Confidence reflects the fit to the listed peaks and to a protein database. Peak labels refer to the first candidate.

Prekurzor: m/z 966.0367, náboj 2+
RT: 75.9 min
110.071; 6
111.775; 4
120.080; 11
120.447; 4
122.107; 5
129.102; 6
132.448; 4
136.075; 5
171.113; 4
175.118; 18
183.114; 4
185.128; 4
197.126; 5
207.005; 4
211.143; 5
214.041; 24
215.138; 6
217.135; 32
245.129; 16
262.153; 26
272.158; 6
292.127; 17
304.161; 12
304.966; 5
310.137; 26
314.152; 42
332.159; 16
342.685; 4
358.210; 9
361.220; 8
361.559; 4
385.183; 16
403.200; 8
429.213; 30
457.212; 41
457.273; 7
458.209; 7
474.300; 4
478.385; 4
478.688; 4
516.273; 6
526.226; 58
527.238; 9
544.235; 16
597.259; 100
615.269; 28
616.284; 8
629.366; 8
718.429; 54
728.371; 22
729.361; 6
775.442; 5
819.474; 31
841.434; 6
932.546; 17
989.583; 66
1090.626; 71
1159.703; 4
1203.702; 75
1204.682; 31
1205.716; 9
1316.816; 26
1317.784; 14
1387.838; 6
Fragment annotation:
  175.12 y1
  262.15 y2
  361.22 y3
  474.30 y4
  718.43 y6
  819.47 y7
  932.55 y8
  989.58 y9
  1090.63 y10
  1203.70 y11
  1316.82 y12
  1387.84 y13
  310.14 b3
  457.21 b4
  544.24 b5
  615.27 b6
  728.37 b7
  841.43 b8
  245.13 y2-NH3
  457.27 y4-NH3
  292.13 b3-H2O
  526.23 b5-H2O
  597.26 b6-H2O
  429.21 a4
  171.11 internal-GL
  185.13 internal-AI
  215.14 internal-IT
  314.15 internal-PFS-H2O
  332.16 internal-PFS
  358.21 internal-PFL
  403.20 internal-PFSA
  629.37 internal-PFSAII
  120.08 Imm-F
Candidates, best first:
  (pyro)-QTPFSAIITGLTPFLVSR, 0.99
Calculated mass: 1930.0564 Da; Error: +1.3 ppm; Bonds covered: 14 of 17; Protein: Pup deamidase/depupylase (dop, P9WNU9)

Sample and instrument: Species of origin: Mycobacterium tuberculosis. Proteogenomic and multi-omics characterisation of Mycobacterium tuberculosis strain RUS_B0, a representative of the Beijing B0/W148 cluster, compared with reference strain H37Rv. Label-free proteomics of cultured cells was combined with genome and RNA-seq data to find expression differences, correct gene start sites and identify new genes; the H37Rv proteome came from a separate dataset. The sample: material: cells; medium: Middlebrook 7H9 with OADC; extract: whole-cell lysate, in-gel trypsin digest. The peptides come from proteins digested with trypsin. Instrument: Q Exactive.